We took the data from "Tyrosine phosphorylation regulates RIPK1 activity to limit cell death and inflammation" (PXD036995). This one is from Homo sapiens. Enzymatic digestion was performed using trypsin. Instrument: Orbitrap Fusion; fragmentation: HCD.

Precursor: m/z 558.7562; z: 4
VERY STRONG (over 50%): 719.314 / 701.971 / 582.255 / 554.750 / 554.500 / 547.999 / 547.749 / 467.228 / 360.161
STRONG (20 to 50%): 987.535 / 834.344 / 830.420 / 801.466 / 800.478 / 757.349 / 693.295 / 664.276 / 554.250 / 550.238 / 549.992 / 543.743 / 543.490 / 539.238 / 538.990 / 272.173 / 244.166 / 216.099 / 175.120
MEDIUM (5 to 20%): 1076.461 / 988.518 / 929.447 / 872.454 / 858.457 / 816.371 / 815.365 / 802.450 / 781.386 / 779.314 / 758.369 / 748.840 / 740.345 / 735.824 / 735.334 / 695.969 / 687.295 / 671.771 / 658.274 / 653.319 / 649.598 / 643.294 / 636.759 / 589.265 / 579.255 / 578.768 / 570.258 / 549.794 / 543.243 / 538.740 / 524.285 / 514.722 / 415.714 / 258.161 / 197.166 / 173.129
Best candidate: KLGFTQSQIDEIDHDYER, carrying a calcium ion in place of two protons (+37.947 Da) at an undetermined site [good]
Taxon: Homo sapiens
Neutral mass: 2230.996 Da
Fragment matches:
ion	m/z
y4	582.255
precursor-NH3^4	554.500
y3	467.228
precursor-NH3^4+i	554.750
y5^2	360.161
y5	719.314
y17^3	701.971
y1	175.120
y16^3	664.276
internal QS	216.099
b13^2	757.349
y6	834.344
precursor-H2O^4	554.250
b13-NH3^2	748.840
b11^2	643.294
b10-NH3^2	570.258
b10^2	578.768
y12^2	779.314
y8	1076.461
y10^2	671.771
b15^3	589.265
y8^2	538.740